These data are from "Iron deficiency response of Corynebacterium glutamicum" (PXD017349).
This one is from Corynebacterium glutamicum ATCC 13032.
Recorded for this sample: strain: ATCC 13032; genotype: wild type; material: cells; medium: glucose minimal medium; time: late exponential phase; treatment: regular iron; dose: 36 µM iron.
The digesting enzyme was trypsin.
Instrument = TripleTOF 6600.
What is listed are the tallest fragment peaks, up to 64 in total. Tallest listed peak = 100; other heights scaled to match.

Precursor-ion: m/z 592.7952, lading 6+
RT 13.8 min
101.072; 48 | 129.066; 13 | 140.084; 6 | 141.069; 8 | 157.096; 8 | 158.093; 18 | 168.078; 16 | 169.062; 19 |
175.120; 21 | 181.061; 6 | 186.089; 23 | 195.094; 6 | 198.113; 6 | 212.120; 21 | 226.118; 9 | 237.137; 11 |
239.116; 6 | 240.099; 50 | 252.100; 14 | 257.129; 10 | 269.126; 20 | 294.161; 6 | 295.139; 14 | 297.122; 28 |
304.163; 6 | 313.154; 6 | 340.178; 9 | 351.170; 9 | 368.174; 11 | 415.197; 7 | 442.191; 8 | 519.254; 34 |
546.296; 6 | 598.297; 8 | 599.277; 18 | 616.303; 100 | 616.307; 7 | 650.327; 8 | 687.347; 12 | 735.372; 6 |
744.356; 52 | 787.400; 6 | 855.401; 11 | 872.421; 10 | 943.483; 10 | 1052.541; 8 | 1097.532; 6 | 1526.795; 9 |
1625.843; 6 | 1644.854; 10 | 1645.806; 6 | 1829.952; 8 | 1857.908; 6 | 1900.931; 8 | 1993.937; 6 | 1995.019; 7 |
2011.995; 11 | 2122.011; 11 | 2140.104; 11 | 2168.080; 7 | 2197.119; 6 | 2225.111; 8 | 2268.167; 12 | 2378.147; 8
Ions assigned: y1 +R 175.120; y2 +E 304.163; y4 +SQ 519.254; y5 +P 616.307; y6 +A 687.347; y7 +G 744.356; y8 +Q 872.421; b2 +QG 186.089; b3 +A 257.129; y3-NH3 415.197; y5-H2O 598.297; y5-NH3 599.277; y8-NH3 855.401; b2-H2O 168.078; b2-NH3 169.062; b3-H2O 239.116; b3-NH3 240.099; b4-NH3 297.122; a1 101.072; a2 158.093; internal GA 129.066; internal PQ 226.118; internal PSQ-H2O 295.139; internal PSQ 313.154; internal PSQE 442.191
Call: QGAGAGGPRPQGGPRPQGGSRPQGGSAQGAQGAPSQER (prob. 0.60); else something unlisted (prob. 0.40)